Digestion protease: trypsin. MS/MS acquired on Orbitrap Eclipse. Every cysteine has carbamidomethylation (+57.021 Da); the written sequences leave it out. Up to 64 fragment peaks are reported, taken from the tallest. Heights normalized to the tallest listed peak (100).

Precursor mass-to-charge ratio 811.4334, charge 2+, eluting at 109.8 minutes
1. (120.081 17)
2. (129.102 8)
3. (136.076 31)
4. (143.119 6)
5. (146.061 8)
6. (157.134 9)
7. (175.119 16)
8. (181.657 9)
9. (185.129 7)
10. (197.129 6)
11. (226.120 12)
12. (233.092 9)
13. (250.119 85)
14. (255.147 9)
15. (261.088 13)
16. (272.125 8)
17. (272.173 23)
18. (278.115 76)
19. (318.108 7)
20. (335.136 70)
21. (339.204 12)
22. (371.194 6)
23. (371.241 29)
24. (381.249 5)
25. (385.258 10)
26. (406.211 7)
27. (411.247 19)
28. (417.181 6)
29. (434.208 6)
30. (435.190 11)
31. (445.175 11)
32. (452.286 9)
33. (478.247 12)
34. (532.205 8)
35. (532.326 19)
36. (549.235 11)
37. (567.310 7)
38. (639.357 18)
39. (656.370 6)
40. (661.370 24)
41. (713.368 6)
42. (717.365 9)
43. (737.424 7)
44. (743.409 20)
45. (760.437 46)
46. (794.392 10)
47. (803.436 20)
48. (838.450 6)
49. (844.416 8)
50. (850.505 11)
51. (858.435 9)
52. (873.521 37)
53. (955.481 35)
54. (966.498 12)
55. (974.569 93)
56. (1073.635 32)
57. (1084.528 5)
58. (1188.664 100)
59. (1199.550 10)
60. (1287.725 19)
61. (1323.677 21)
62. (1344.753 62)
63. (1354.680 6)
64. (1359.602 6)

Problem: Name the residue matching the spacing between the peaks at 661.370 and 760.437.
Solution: It works out to 99.067, which fits valine (V) (residue mass 99.068).

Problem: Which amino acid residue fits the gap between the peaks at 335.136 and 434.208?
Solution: gap=99.072; residue=valine (V); residue mass=99.068

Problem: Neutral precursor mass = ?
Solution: 1620.852 Da = 2 × (m/z − 1.00728).

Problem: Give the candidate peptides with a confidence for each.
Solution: NYGVDVTIVEFLPR
Match probability: 99%

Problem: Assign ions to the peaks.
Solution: 175.119 y(1) +R | 272.173 y(2) +P | 385.258 y(3) +L | 532.326 y(4) +F | 661.370 y(5) +E | 760.437 y(6) +V | 873.521 y(7) +I | 974.569 y(8) +T | 1073.635 y(9) +V | 1188.664 y(10) +D | 1287.725 y(11) +V | 1344.753 y(12) +G | 278.115 b(2) +NY | 335.136 b(3) +G | 434.208 b(4) +V | 549.235 b(5) +D | 255.147 y(2)-NH3 | 743.409 y(6)-NH3 | 261.088 b(2)-NH3 | 318.108 b(3)-NH3 | 417.181 b(4)-NH3 | 532.205 b(5)-NH3 | 844.416 b(8)-H2O | 250.119 a(2) | 406.211 a(4) | 272.125 internal GVD | 371.194 internal GVDV | 435.190 internal YGVD | 120.081 immonium F | 136.076 immonium Y
Looks chimeric with: ALVLDPQIILCDEPDSGLDPVR [z=3] - 185.129 b(2) | 371.241 y(3) | 656.370 y(6) | 737.424 b(7) | 850.505 b(8) | 858.435 y(8) | 955.481 y(9) | 1084.528 y(10) | 1199.550 y(11)